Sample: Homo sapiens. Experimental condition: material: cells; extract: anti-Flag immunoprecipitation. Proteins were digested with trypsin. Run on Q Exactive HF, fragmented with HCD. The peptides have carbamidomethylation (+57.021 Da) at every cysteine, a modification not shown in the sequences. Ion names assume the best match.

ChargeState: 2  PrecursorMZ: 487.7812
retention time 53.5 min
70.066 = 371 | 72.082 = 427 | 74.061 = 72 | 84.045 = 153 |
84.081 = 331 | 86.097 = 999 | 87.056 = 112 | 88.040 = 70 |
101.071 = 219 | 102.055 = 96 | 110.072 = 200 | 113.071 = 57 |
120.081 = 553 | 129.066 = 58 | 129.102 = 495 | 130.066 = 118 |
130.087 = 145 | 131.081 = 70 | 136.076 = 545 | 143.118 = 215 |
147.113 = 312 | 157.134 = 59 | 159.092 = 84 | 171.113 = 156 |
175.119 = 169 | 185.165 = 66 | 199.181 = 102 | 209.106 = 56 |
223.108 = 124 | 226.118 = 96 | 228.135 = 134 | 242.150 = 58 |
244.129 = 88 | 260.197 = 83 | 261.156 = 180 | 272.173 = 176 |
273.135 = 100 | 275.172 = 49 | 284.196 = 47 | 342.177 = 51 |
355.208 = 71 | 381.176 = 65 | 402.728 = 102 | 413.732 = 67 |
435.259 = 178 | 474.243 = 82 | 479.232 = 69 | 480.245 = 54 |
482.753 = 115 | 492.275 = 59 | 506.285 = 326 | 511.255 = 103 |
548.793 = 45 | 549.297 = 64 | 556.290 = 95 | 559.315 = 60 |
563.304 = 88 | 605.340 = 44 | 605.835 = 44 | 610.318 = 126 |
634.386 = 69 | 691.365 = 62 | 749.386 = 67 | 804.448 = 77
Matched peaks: 147.113 is y1 +K; 355.208 is y3 +HA; 563.304 is y5 +AH; 691.365 is y6 +Q; 804.448 is y7 +L; 402.728 is y7 2+; 171.113 is b2 +AV; 284.196 is b3 +L; 129.102 is y1-H2O; 130.087 is y1-NH3; 143.118 is a2; 72.082 is imm. V; 84.045 is imm. Q-NH3; 84.081 is imm. K-NH3; 86.097 is imm. L/I; 101.071 is imm. Q; 110.072 is imm. H
Leading candidate: AVLQAHHAK
Assignment confidence: strong
Modified residues: none
Mass error: +2.2 ppm
Matched intensity: 43%
Backbone bonds with an ion: 5 of 8
Protein match: Polyadenylate-binding protein 4 (PABPC4, Q13310)
Residues: 621-629
Measured neutral mass: 973.548 Da
Cleavage: one end was not made by the enzyme